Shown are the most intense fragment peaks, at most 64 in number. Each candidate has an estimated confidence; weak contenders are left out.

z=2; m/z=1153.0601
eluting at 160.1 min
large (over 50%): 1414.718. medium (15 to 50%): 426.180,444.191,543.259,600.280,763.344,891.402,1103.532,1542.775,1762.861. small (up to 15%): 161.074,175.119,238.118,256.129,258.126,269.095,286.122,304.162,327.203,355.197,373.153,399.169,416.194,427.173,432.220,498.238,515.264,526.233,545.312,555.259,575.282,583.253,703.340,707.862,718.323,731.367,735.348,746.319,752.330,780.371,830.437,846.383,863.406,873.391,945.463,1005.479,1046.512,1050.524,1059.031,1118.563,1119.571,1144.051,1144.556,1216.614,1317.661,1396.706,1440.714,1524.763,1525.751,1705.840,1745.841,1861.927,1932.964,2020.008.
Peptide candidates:
1) [Carbamidomethyl]-MPSAVGYQPTLGTDVGELQER | 0.65
2) M[Carbamidomethyl]PSAVGYQPTLGTDVGELQER | 0.25
Positional isomers that this scan does not fully resolve.
Neutral mass: 2304.106 Da
Assignments (top candidate): a1+ 161.074, y1+ 175.119, int(PSA-H2O) 238.118, int(PSA) 256.129, a2+ 258.126, b2+ 286.122, y2+ 304.162, int(PSAV) 355.197, b3+ 373.153, a4+ 416.194, b4-H2O+ 426.180, y3+ 432.220, b4+ 444.191, a5+ 515.264, b5+ 543.259, int(PSAVGY) 575.282, b6+ 600.280, y13++ 707.862, y6+ 731.367, a7+ 735.348, b7+ 763.344, y7+ 830.437, a8+ 863.406, b8-H2O+ 873.391, b8+ 891.402, y8+ 945.463, y9+ 1046.512, y20-NH3++ 1050.524, y20++ 1059.031, y10+ 1103.532, precursor-H2O++ 1144.051, precursor-NH3++ 1144.556, y11+ 1216.614, y12+ 1317.661, y13-H2O+ 1396.706, y13+ 1414.718, y14-H2O+ 1524.763, y14-NH3+ 1525.751, y14+ 1542.775, y15+ 1705.840, y16-NH3+ 1745.841, y16+ 1762.861, y17+ 1861.927, y18+ 1932.964, y19+ 2020.008

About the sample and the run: The sample: organism: Synechococcus; treatment: cyanophage infection. The peptides come from proteins digested with trypsin. Fragment spectra were generated by HCD and measured on Q Exactive.